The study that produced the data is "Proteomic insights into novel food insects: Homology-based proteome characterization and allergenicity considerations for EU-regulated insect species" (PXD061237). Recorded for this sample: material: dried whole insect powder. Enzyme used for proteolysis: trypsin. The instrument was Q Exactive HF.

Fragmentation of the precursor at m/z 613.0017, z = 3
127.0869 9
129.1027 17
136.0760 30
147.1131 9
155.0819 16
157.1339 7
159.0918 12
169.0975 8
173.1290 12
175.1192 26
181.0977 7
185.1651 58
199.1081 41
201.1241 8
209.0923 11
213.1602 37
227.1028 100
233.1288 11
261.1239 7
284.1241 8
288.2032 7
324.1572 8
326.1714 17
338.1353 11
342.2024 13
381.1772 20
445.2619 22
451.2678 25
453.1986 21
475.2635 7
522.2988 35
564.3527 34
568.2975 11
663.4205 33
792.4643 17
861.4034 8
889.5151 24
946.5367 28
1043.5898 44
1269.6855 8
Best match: VIEPEPEPGPEVIYLR
Conf.: 0.99
Modifications: none; Chemical formula: C85H133N19O26; Calculated mass: 1835.9669 Da; Explained intensity: 85%; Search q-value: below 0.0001; Protein match: Ig-like domain-containing protein (GEV33_013353, A0A8J6L823); Position in protein: 6346-6361; Observed mass: 1835.983 Da
Peak annotations: 127.0869 internal PG-CO, 136.0760 imm Y, 155.0819 internal PG, 175.1192 y1, 185.1651 a2, 199.1081 internal EP-CO, 209.0923 internal EP-H2O, 213.1602 b2, 227.1028 internal EP, 284.1241 internal EPG, 288.2032 y2, 324.1572 internal PEP, 326.1714 internal PEV, 342.2024 b3, 381.1772 internal PEPG, 445.2619 y7++, 451.2678 y3, 453.1986 internal EPEP, 522.2988 y9++, 564.3527 y4, 568.2975 b5, 663.4205 y5, 792.4643 y6, 889.5151 y7, 946.5367 y8, 1043.5898 y9, 1269.6855 y11